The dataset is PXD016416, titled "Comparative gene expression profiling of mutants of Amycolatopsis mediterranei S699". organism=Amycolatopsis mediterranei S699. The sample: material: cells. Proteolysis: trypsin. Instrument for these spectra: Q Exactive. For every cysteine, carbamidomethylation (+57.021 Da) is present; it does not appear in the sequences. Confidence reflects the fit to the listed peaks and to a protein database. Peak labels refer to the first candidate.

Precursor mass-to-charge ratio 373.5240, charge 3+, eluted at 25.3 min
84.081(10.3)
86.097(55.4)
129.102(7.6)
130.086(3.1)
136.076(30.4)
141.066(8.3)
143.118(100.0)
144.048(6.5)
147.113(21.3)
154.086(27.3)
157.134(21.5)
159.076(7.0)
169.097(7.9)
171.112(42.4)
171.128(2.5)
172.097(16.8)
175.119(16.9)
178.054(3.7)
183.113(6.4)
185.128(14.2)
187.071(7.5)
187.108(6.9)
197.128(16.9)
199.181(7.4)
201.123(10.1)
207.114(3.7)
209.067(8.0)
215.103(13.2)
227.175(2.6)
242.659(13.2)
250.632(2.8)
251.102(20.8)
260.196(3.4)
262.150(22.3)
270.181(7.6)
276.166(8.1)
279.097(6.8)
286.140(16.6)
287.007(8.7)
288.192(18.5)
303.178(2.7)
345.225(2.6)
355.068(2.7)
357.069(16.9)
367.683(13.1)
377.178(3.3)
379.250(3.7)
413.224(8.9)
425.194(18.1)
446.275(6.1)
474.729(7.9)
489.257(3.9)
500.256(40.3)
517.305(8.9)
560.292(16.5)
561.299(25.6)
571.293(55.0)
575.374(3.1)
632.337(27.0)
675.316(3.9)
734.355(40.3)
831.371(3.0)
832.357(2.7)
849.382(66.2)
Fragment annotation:
* 175.12 = y1 +R
* 276.17 = y2 +T
* 413.22 = y3 +H
* 207.11 = y3^2+
* 500.26 = y4 +S
* 250.63 = y4^2+
* 571.29 = y5 +A
* 734.36 = y6 +Y
* 367.68 = y6^2+
* 849.38 = y7 +D
* 425.19 = y7^2+
* 474.73 = y8^2+ +V
* 171.11 = b2 +VA
* 270.18 = b3 +V
* 831.37 = y7-H2O
* 832.36 = y7-NH3
* 143.12 = a2
* 141.07 = internal-AS-H2O
* 159.08 = internal-AS
* 187.11 = internal-VD-CO
* 215.10 = internal-VD
* 251.10 = internal-DY-CO
* 279.10 = internal-DY
* 286.14 = internal-AVD
* 136.08 = immonium Y
Best hit: VAVDYASHTR
Confidence in the match: 99%
PTMs: none
Formula: C48H75N15O16
Explained intensity: 55%
Neutral mass: 1117.550 Da
Stretches of unproven order: V1-A2